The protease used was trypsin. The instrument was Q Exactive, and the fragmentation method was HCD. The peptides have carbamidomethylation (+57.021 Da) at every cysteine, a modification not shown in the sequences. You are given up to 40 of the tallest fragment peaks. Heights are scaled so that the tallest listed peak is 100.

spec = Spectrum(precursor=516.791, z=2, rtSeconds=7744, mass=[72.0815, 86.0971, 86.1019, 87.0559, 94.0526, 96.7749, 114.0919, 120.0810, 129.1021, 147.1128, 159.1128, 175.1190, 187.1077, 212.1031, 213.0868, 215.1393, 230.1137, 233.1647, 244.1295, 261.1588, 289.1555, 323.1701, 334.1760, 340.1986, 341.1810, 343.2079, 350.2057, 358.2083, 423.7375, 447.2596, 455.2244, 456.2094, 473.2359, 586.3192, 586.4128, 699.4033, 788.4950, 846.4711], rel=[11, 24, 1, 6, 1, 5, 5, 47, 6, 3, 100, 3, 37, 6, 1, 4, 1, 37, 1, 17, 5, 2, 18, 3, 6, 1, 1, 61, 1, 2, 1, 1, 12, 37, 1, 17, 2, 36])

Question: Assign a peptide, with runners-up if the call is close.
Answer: SVFIIDPNK, probability 0.99

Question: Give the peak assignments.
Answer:
Imm-V 72.0815
Imm-L/I 86.0971
Imm-N 87.0559
Imm-F 120.0810
y1-H2O 129.1021
y1 147.1128
a2 159.1128
b2 187.1077
PN internal 212.1031
DP internal 213.0868
y2-NH3 244.1295
y2 261.1588
b3 334.1760
y3-H2O 340.1986
y3-NH3 341.1810
y6++ 350.2057
y3 358.2083
y7++ 423.7375
b4 447.2596
y4-H2O 455.2244
y4-NH3 456.2094
y4 473.2359
y5 586.3192
y6 699.4033
y7 846.4711